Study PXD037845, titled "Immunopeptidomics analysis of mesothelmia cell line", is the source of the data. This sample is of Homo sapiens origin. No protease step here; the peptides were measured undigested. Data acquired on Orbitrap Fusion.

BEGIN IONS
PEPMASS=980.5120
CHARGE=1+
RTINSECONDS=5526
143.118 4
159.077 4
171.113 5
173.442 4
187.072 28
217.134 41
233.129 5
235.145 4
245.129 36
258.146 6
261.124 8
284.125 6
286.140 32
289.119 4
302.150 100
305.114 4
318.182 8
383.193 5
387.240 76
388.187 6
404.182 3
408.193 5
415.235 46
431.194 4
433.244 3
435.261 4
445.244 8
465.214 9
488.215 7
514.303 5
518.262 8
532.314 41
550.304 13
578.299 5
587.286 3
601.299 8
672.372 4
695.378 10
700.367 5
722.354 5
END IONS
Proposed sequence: GEVYPFGIV
Conf.: 99%
Modified residues: none
Precursor mass error: +3.3 ppm
Cleavages seen: 4 of 8
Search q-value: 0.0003
Protein match: Cold shock domain-containing protein E1 (CSDE1, O75534)
Location: 629-637
Species: Homo sapiens
Explained peaks: 159.077: a2, 187.072: b2, 258.146: a3, 286.140: b3, 302.150: int. PFG, 318.182: int. FGI, 408.193: int. YPF, 415.235: int. PFGI, 431.194: b4-H2O, 435.261: y4, 465.214: int. YPFG, 532.314: y5, 695.378: y6